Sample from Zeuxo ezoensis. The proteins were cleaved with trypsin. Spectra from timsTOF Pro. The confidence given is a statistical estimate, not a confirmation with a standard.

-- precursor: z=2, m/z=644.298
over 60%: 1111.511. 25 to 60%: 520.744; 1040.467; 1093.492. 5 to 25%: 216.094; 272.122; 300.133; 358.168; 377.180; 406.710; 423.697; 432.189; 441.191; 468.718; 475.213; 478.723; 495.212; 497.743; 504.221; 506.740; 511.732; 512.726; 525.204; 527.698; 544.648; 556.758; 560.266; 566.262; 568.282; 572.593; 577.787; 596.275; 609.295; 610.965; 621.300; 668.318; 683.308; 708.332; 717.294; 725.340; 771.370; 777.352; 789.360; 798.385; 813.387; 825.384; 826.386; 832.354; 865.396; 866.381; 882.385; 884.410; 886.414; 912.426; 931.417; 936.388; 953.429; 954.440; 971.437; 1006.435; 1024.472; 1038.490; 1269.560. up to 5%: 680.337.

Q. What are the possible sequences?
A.
- SASASAAHAASQAAS, 0.99

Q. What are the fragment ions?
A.
b13: 1111.511
b13-H2O: 1093.492
b12: 1040.467
b12++: 520.744
b12-H2O++: 511.732
y9: 813.387
y11-NH3: 954.440
y11: 971.437
b11: 912.426
y13-NH3++: 556.758
y10: 884.410
b10: 825.384
y11-H2O: 953.429
b8: 683.308
y4-H2O: 358.168
b6: 475.213
y12-H2O: 1024.472

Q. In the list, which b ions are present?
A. b6, b8, b10, b11, b12 and b13.

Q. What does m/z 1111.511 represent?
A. The peak at m/z 1111.511 is b13: the first 13 residues (SASASAAHAASQA), charge 1+.

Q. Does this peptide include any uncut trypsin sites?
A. Missed sites: 0.

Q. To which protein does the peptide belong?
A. Fibroin 2A (A0A8K1SRZ6), residues 520 to 534.